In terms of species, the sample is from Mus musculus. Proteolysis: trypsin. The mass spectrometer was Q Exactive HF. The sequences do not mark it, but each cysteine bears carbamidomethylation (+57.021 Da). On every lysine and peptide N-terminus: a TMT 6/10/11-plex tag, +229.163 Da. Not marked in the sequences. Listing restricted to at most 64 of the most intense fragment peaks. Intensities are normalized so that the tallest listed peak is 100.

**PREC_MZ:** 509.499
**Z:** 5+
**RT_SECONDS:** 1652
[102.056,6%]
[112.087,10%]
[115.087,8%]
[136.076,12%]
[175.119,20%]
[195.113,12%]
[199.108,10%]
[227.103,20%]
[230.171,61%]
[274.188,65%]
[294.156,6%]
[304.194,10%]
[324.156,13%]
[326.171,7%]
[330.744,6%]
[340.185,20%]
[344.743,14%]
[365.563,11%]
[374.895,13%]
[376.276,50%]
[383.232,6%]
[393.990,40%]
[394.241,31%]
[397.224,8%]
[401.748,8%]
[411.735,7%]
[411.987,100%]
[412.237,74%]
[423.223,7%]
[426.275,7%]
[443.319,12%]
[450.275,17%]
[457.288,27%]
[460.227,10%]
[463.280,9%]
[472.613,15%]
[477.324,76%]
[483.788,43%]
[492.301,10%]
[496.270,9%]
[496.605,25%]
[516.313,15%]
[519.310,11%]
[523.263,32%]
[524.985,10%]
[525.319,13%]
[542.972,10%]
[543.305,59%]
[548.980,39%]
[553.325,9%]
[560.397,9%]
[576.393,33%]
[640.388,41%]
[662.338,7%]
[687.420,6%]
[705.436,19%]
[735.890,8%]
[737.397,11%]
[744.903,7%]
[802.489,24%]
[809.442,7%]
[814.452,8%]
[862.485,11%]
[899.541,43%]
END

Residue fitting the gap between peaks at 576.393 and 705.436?
Gap 129.043: glutamate (E), residue mass 129.043.

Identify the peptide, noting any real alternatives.
TKYDRPGRPDPPEVTK
Estimated probability: 0.99
Other possibilities: none

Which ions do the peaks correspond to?
477.324 (y2), 230.171 (whole tag), 376.276 (y1), 483.788 (b4++), 899.541 (y6), 548.980 (b10+++), 576.393 (y3), 523.263 (PGRPD internal), 802.489 (y5), 705.436 (y4), 450.275 (y6++), 344.743 (b2++), 374.895 (b5+++), 324.156 (PPE internal), 136.076 (imm Y), 862.485 (b11-H2O++), 112.087 (imm R-NH3), 553.325 (b5-NH3++), 814.452 (b10-NH3++), 401.748 (y5++), 426.275 (b3++), 326.171 (PEV internal), 423.223 (PPEV internal), 687.420 (y4-H2O), 102.056 (imm E)

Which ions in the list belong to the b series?
b2, b3, b4, b5 and b10.

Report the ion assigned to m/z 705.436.
The ion y4 accounts for m/z 705.436: the last 4 residues (EVTK), charge 1+.